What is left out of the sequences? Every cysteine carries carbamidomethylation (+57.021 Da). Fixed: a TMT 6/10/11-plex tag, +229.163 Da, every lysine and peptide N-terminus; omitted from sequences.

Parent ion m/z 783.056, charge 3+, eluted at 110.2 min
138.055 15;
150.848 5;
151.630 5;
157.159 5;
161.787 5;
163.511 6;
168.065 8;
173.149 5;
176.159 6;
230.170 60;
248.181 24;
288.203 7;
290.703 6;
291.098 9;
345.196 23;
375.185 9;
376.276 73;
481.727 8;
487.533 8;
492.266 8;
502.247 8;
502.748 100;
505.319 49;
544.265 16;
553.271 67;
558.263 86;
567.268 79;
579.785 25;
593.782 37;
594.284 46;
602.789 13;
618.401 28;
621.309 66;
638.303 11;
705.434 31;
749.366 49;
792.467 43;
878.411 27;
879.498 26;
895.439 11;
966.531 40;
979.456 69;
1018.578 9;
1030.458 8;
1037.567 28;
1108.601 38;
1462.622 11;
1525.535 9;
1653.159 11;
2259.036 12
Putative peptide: DFEQEMAMVASSSSLEK
Probability correct: 0.99
Elemental formula: C94[13C]8H165N21[15N]2O35S2
Cleavages seen: 13 of 16
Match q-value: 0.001
From protein: POTE ankyrin domain family member J (POTEJ, P0CG39)
Location: 885-901
Species: Homo sapiens
Order not shown by the fragments: M6-V9
Fragment ions:
376.276 → y1
621.309 → b3
230.170 → intact tag
505.319 → y2
749.366 → b4
792.467 → y5
966.531 → y7
705.434 → y4
1037.567 → y8
618.401 → y3
878.411 → b5
879.498 → y6
345.196 → b1
375.185 → int. SSSL
492.266 → b2

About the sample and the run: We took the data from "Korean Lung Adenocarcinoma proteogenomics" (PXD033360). In terms of species, the sample is from Homo sapiens. Experimental condition: material: lung tissue; clinical group: never-smoker lung adenocarcinoma without EGFR or ALK alteration; extract: tryptic peptides, high-pH reversed-phase fraction, global proteome; fraction: 19. The peptides result from digestion with trypsin. Acquisition details: instrument Q Exactive, fragmentation HCD.